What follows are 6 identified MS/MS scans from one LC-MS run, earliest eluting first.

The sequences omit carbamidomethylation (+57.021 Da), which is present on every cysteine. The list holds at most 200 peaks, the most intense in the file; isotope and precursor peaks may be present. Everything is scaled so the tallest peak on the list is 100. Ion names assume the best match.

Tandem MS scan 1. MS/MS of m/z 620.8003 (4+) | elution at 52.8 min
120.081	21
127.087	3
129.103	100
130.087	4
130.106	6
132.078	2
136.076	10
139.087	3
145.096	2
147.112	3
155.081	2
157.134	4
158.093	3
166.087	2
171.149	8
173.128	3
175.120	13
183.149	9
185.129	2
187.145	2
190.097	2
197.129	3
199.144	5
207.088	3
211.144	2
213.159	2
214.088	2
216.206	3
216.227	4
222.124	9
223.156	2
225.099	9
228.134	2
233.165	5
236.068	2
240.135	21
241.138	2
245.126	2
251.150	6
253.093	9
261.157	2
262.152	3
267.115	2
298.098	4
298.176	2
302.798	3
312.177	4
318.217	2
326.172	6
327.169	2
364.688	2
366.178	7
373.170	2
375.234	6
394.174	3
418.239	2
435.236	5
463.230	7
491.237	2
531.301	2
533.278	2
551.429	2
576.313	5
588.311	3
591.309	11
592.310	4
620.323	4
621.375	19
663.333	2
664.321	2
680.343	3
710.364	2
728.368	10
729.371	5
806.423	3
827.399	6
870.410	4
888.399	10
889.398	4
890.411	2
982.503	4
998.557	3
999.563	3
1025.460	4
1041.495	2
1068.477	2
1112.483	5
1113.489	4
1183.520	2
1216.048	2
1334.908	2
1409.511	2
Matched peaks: {"120.081": "imm(F)", "158.093": "y_1-NH3", "175.120": "y_1", "240.135": "b_2-H2O", "241.138": "b_2-H2O M+1", "245.126": "y_2-NH3", "262.152": "y_2", "326.172": "PLD internal", "364.688": "y_6 2+", "366.178": "LDH internal", "375.234": "y_3", "463.230": "PLDH internal", "576.313": "PLDHL internal", "591.309": "y_5", "592.310": "y_5 M+1", "710.364": "y_6-H2O", "728.368": "y_6", "729.371": "y_6 M+1", "827.399": "precursor 3+", "888.399": "y_7", "889.398": "y_7 M+1", "1025.460": "y_8", "1112.483": "y_9", "1113.489": "y_9 M+1"}
Top candidate: EKPLDHLM(ox)FIQSHCHSEISR
P(correct): 90%
Modified residues: oxidation on M8
Molecular formula: C106H166N32O33S2
Order not fixed by the main ion series: E1-Q11, S16-E17

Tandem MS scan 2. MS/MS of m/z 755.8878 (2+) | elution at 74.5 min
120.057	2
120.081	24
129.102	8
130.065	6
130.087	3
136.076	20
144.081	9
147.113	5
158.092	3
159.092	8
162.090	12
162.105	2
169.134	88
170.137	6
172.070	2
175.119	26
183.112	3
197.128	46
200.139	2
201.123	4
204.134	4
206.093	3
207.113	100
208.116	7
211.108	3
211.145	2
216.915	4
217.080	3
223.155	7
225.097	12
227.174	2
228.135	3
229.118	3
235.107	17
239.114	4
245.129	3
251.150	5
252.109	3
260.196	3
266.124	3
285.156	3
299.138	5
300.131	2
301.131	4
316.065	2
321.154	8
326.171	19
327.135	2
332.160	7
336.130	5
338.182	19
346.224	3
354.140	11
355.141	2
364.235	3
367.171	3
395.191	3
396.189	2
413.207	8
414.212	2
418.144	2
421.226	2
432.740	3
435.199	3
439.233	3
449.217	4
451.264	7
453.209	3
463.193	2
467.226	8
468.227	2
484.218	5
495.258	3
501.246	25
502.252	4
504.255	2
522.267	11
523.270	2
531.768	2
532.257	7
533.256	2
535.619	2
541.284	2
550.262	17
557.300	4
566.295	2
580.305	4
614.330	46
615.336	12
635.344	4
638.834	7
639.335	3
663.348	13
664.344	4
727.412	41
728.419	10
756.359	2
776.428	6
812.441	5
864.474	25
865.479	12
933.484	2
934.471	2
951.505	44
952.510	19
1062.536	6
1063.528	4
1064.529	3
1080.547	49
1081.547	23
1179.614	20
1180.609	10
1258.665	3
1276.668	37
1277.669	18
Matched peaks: {"120.081": "imm(F)", "136.076": "imm(Y)", "158.092": "y_1-NH3", "169.134": "PV-CO internal", "170.137": "PV-CO internal M+1", "175.119": "y_1", "197.128": "PV internal", "201.123": "VE-CO internal", "207.113": "a_2", "208.116": "a_2 M+1", "211.108": "VE-H2O internal", "217.080": "ES internal", "223.155": "HI-CO internal", "225.097": "SH internal", "227.174": "II internal", "229.118": "VE internal", "235.107": "b_2", "245.129": "FP internal", "251.150": "HI internal", "299.138": "YY-CO internal", "321.154": "y_2-NH3", "326.171": "PVE internal", "327.135": "YY internal", "332.160": "b_3", "336.130": "ESH-H2O internal", "338.182": "y_2", "354.140": "ESH internal", "355.141": "ESH internal M+1", "364.235": "HII internal", "432.740": "y_6 2+", "451.264": "SHII internal", "453.209": "VESH internal", "467.226": "ESHI internal", "468.227": "ESHI internal M+1", "484.218": "y_3-NH3", "501.246": "y_3", "502.252": "y_3 M+1", "531.768": "y_8-H2O 2+", "550.262": "PVESH internal", "614.330": "y_4", "615.336": "y_4 M+1", "638.834": "y_10 2+", "639.335": "y_10 2+ M+1", "663.348": "PVESHI internal", "727.412": "y_5", "728.419": "y_5 M+1", "864.474": "y_6", "865.479": "y_6 M+1", "934.471": "y_7-NH3", "951.505": "y_7", "952.510": "y_7 M+1", "1062.536": "y_8-H2O", "1080.547": "y_8", "1081.547": "y_8 M+1", "1179.614": "y_9", "1180.609": "y_9 M+1", "1258.665": "y_10-H2O", "1276.668": "y_10", "1277.669": "y_10 M+1"}
Top candidate: SFPVESHIIYYR
P(correct): 99%
Modified residues: none
Molecular formula: C72H103N17O19
Order not fixed by the main ion series: S1-F2

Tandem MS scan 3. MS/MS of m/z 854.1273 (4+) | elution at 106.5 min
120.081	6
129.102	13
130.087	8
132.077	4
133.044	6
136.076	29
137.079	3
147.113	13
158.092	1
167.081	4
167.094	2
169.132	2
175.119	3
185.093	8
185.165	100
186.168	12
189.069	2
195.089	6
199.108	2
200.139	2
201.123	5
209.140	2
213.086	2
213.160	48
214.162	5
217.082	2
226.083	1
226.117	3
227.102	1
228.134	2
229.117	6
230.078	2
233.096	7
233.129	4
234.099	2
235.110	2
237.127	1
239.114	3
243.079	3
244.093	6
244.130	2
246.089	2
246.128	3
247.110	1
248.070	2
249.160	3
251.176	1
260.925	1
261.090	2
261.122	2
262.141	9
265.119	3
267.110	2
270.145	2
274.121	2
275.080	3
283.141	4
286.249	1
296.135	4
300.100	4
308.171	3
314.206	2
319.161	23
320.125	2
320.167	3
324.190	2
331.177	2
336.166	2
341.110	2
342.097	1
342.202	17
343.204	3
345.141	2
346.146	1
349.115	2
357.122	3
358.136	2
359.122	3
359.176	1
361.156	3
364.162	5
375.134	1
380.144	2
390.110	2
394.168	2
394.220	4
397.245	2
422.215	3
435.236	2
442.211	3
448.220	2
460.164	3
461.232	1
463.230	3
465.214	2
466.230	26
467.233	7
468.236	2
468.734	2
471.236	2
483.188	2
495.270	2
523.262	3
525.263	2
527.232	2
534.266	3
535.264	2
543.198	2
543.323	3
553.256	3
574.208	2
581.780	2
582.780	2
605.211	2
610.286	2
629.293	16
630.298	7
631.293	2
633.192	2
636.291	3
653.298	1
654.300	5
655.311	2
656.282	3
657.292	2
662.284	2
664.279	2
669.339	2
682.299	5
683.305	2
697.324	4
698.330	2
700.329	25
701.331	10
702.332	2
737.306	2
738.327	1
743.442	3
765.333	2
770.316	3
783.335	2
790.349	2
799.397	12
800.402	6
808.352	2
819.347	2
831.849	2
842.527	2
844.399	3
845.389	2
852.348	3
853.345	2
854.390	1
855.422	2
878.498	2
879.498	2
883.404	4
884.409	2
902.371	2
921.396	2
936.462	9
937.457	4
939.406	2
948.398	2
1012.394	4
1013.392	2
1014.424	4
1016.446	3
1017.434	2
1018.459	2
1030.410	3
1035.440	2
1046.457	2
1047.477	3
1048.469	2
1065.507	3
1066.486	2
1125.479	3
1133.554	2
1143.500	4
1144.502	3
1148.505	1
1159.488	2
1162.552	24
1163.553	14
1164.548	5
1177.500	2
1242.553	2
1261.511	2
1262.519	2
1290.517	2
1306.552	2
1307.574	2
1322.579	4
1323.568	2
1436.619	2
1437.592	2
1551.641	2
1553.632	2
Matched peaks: {"120.081": "imm(F)", "129.102": "y_1-H2O", "130.087": "y_1-NH3", "133.044": "imm(C(cam))", "136.076": "imm(Y)", "137.079": "imm(Y) M+1", "147.113": "y_1", "167.094": "GH-CO internal", "185.165": "a_2", "186.168": "a_2 M+1", "189.069": "MG internal", "195.089": "GH internal", "199.108": "PE-CO internal", "201.123": "VE-CO internal", "213.160": "b_2", "214.162": "b_2 M+1", "217.082": "TD internal", "227.102": "PE internal", "228.134": "GGI internal", "229.117": "VE internal", "230.078": "DN internal", "233.096": "EM-CO internal", "234.099": "EM-CO internal M+1", "235.110": "AY internal", "239.114": "HT internal", "243.079": "EM-H2O internal", "244.093": "DQ internal", "244.130": "y_2-H2O", "246.089": "MGG internal", "246.128": "CL-CO internal", "247.110": "YT-H2O internal", "248.070": "SC internal", "261.090": "EM internal", "262.141": "y_2", "265.119": "YT internal", "267.110": "EH internal", "274.121": "CL internal", "275.080": "NC internal", "296.135": "GHT internal", "308.171": "IGH internal", "314.206": "a_3", "319.161": "y_3", "320.125": "FGD internal", "320.167": "y_3 M+1", "324.190": "b_3-H2O", "342.202": "b_3", "343.204": "b_3 M+1", "345.141": "TDQ internal", "349.115": "TSC internal", "358.136": "QDN internal", "359.122": "DQD internal", "359.176": "MGGI internal", "361.156": "SCL internal", "364.162": "PEH internal", "375.134": "EMGG internal", "380.144": "YTD internal", "390.110": "DNC internal", "448.220": "y_4-H2O", "460.164": "TDQD internal", "463.230": "PEHV internal", "466.230": "y_4", "467.233": "y_4 M+1", "468.236": "y_4 M+2", "471.236": "HVAY internal", "483.188": "YFGD internal", "534.266": "PEHVA internal", "581.780": "y_10 2+", "629.293": "y_5", "630.298": "y_5 M+1", "700.329": "y_6", "701.331": "y_6 M+1", "702.332": "y_6 M+2", "799.397": "y_7", "800.402": "y_7 M+1", "831.849": "y_14-NH3 2+", "936.462": "y_8", "937.457": "y_8 M+1", "948.398": "y_16 2+", "1046.457": "b_19 2+", "1047.477": "y_9-H2O", "1065.507": "y_9", "1162.552": "y_10", "1163.553": "y_10 M+1", "1164.548": "y_10 M+2", "1242.553": "b_12", "1322.579": "y_11", "1436.619": "y_12", "1551.641": "y_13"}
Top candidate: LVEMGGIGHTSCLYTDQDNCPEHVAYFGDK
P(correct): 99%
Modified residues: only the fixed ones
Molecular formula: C146H217N39O50S3
Order not fixed by the main ion series: L1-V2, M4-C12, L13-Y14, T15-Q17

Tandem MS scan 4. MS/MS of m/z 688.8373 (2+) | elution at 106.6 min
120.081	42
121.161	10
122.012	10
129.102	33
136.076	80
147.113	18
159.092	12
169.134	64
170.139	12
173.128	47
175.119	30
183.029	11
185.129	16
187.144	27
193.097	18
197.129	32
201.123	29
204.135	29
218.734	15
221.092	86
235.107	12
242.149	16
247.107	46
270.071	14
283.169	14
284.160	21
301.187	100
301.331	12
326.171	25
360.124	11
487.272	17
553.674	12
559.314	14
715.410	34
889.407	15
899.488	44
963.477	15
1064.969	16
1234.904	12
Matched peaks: {"129.102": "y_1-H2O", "136.076": "imm(Y)", "147.113": "y_1", "159.092": "imm(W)", "193.097": "a_2", "204.135": "y_2", "221.092": "b_2", "284.160": "y_3-NH3", "301.187": "y_3", "326.171": "PVE internal", "487.272": "y_4"}
Top candidate: YGAPVELCWPGK
P(correct): 99%
Modified residues: only the fixed ones
Molecular formula: C64H93N15O17S
Order not fixed by the main ion series: Y1-G2, A3-C8

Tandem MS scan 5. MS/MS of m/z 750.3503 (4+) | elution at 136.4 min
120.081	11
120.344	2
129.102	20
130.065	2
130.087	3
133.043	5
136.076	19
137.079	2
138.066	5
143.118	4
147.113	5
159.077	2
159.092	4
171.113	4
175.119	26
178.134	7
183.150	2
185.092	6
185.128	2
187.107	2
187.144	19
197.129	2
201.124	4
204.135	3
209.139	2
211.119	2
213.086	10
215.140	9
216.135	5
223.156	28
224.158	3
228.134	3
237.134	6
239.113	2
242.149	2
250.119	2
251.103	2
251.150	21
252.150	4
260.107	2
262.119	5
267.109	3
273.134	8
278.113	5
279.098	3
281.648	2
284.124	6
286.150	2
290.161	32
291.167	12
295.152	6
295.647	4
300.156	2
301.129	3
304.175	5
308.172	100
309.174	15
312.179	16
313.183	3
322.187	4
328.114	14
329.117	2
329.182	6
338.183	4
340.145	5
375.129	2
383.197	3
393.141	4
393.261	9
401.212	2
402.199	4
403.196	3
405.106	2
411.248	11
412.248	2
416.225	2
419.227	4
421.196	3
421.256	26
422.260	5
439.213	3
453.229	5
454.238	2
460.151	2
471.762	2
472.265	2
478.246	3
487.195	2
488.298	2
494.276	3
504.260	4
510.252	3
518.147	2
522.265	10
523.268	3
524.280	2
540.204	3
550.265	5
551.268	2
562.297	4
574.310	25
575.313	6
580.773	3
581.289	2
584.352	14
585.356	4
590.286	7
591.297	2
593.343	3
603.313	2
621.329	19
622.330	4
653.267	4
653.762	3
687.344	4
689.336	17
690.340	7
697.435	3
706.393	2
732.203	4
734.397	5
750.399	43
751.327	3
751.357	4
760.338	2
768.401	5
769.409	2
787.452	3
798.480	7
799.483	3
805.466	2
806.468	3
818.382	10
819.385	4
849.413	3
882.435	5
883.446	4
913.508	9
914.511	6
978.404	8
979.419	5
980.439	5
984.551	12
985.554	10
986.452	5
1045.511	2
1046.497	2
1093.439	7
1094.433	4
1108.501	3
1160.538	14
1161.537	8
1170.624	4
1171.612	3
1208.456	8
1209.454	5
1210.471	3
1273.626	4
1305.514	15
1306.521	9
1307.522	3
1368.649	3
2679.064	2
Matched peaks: {"120.081": "imm(F)", "133.043": "imm(C(cam))", "136.076": "imm(Y)", "137.079": "imm(Y) M+1", "143.118": "a_2", "171.113": "b_2", "175.119": "y_1", "185.092": "PS internal", "187.107": "SV internal", "201.124": "VT internal", "209.139": "HV-CO internal", "211.119": "TH-CO internal", "213.086": "PD internal", "223.156": "LH-CO internal", "224.158": "LH-CO internal M+1", "237.134": "HV internal", "239.113": "TH internal", "250.119": "NY-CO internal", "251.103": "YD-CO internal", "251.150": "LH internal", "262.119": "FN internal", "278.113": "NY internal", "279.098": "YD internal", "290.161": "b_3-H2O", "291.167": "b_3-H2O M+1", "295.152": "y_2-NH3", "308.172": "b_3", "309.174": "b_3 M+1", "312.179": "y_2", "313.183": "y_2 M+1", "328.114": "PDD internal", "329.117": "PDD internal M+1", "338.183": "VTH internal", "393.141": "NYD internal", "393.261": "a_4", "405.106": "DCE internal", "411.248": "y_3", "412.248": "y_3 M+1", "421.256": "b_4", "422.260": "b_4 M+1", "471.762": "b_9 2+", "472.265": "b_9 2+ M+1", "522.265": "PSVTH internal", "523.268": "PSVTH internal M+1", "574.310": "y_4", "575.313": "y_4 M+1", "653.267": "y_10 2+", "689.336": "y_5", "690.340": "y_5 M+1", "787.452": "b_8-H2O", "805.466": "b_8", "818.382": "y_6", "819.385": "y_6 M+1", "978.404": "y_7", "1093.439": "y_8", "1094.433": "y_8 M+1", "1170.624": "b_11-H2O", "1208.456": "y_9", "1209.454": "y_9 M+1", "1305.514": "y_10", "1306.521": "y_10 M+1", "1307.522": "y_10 M+2"}
Top candidate: GLHIPSVTHVFNYDLPDDCEDYVHR
P(correct): 99%
Modified residues: only the fixed ones
Molecular formula: C133H192N36O42S
Order not fixed by the main ion series: G1-L2, P5-T8, V10-L15

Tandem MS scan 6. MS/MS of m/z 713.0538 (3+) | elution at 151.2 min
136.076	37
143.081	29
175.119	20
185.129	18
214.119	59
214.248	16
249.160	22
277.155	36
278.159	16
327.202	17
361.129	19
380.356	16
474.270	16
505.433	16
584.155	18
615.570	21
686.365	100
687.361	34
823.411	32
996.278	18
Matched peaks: {"136.076": "imm(Y)", "143.081": "b_2", "175.119": "y_1", "185.129": "AL internal", "214.119": "b_3", "249.160": "LY-CO internal", "277.155": "LY internal", "278.159": "LY internal M+1", "327.202": "b_4", "686.365": "y_6", "823.411": "y_7"}
Top candidate: AAALLYLVEEQLHPVSNNR
P(correct): 90%
Modified residues: none
Molecular formula: C95H153N27O29
Order not fixed by the main ion series: L5-L12, P14-N18

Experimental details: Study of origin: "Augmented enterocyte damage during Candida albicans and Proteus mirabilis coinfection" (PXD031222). The study covers Candida albicans and Proteus mirabilis HI4320. Pellets were bead-beaten in SDS lysis buffer; supernatants were concentrated on C4 SPE. Proteins were reduced, alkylated, acetone-precipitated and digested with trypsin/LysC. Nano-LC on a 50 cm C18 column, positive ESI, Q Exactive HF data-dependent Top15 HCD, label-free. Experimental condition: strain: HI4320; medium: KBM cell culture medium; treatment: none (unconditioned medium); time: 5 h. Enzyme used for proteolysis: trypsin. Instrument | Q Exactive HF.